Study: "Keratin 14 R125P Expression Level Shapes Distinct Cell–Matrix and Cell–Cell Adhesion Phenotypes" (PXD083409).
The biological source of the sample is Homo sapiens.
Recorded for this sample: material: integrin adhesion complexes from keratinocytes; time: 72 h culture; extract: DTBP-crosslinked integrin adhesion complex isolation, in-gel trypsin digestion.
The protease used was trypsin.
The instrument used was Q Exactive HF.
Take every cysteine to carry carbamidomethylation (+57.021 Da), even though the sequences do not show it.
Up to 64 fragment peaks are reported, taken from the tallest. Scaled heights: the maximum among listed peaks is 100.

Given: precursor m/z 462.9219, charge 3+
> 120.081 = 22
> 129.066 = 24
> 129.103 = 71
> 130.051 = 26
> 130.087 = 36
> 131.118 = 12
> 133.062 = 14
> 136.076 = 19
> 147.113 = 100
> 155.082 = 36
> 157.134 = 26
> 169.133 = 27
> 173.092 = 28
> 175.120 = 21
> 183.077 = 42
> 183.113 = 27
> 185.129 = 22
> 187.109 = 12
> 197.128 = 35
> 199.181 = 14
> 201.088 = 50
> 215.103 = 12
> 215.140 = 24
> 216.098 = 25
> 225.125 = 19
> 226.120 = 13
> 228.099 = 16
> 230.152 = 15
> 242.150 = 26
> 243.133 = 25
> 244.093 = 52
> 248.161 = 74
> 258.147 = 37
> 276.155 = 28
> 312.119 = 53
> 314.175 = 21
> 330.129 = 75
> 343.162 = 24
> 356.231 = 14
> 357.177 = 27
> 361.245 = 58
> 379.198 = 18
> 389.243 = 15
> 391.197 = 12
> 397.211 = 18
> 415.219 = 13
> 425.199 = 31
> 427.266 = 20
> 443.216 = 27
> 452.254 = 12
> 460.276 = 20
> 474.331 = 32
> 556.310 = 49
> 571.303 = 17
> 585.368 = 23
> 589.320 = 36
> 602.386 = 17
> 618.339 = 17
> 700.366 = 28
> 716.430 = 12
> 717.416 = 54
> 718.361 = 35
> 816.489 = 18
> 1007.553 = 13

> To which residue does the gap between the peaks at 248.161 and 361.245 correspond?
The gap equals 113.084 and corresponds to leucine or isoleucine (L/I), which has a residue mass of 113.084.

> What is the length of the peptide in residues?
12 residues in total.

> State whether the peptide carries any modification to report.
No reportable modification.

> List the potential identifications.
{"EAELQVDQILTK": "almost certain, 99%"}

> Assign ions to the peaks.
y1-H2O 129.103, y1-NH3 130.087, y1 147.113, a2 173.092, b2-H2O 183.077, b2 201.088, y2-H2O 230.152, y2 248.161, b3-H2O 312.119, b3 330.129, internal QVD 343.162, internal DQI 357.177, y3 361.245, a4 415.219, b4-H2O 425.199, b4 443.216, y4 474.331, y5-NH3 585.368, y5 602.386, y6 717.416, y7 816.489

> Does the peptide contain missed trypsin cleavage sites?
No site was missed.